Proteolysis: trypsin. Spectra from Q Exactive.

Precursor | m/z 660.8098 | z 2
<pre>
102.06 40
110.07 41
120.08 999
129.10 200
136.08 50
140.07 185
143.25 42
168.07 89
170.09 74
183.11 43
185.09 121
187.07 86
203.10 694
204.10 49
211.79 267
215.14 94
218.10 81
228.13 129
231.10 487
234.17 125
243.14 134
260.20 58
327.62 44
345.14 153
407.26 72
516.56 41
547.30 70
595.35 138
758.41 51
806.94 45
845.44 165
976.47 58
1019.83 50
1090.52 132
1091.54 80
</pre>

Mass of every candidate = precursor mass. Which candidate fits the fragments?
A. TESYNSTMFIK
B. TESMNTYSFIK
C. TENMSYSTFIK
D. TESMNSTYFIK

Pick C, TENMSYSTFIK. Ion matches (b and y): 4 for A, 5 for B, 9 for C and 5 for D.

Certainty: 99%
Identified fragments: 260.20 (y2), 407.26 (y3), 595.35 (y5), 758.41 (y6), 845.44 (y7), 976.47 (y8), 1090.52 (y9), 231.10 (b2), 345.14 (b3), 129.10 (y1-H2O), 203.10 (a2), 102.06 (E immonium), 120.08 (F immonium), 136.08 (Y immonium)